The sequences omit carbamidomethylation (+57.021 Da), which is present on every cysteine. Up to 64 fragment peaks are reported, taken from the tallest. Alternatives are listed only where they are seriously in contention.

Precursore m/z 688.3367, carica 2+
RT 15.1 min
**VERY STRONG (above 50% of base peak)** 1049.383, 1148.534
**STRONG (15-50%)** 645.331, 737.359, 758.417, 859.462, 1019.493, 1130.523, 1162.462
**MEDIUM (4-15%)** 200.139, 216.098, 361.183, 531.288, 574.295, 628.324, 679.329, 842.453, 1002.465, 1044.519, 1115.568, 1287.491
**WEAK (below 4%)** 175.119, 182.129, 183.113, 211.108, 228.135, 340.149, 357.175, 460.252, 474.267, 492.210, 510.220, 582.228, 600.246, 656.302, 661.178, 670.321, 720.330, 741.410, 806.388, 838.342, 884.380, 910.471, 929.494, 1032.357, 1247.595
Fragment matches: y10 (1148.534), y9 (1019.493), y8 (859.462), y6 (645.331), y7 (758.417), y10-H2O (1130.523), p-H2O++ (679.329), y5 (531.288), y9-NH3 (1002.465), a2 (200.139), y3 (361.183), y11 (1247.595), b3-NH3 (340.149), y1 (175.119), y4 (474.267), b3 (357.175), b2-NH3 (211.108), b2 (228.135), b5-H2O (600.246)
Suggested sequence: QVECTINGIGER [confident]
PTMs: only the fixed ones; Molecular formula: C55H94N18O21S; Error: +1.9 ppm; Share of listed intensity explained: 62%; Bond coverage: 10 of 11; Protein: 2-isopropylmalate synthase (PPAR00522_LOCUS18002, A0A7S0VD69); Residues: 286-297; Precursor neutral mass: 1374.659 Da

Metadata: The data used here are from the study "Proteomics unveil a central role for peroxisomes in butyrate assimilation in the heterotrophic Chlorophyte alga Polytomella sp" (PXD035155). Sample from Polytomella sp. SAG 198.80. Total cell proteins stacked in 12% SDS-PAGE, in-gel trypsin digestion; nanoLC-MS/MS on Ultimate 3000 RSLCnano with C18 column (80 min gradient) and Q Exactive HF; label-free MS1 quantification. Conditions of this sample: strain: SAG 198.80; material: cells; medium: HBP medium with butyrate (1 gC/L); time: exponential growth phase. The protein sample was treated with trypsin for digestion. The mass spectrometer was Q Exactive HF.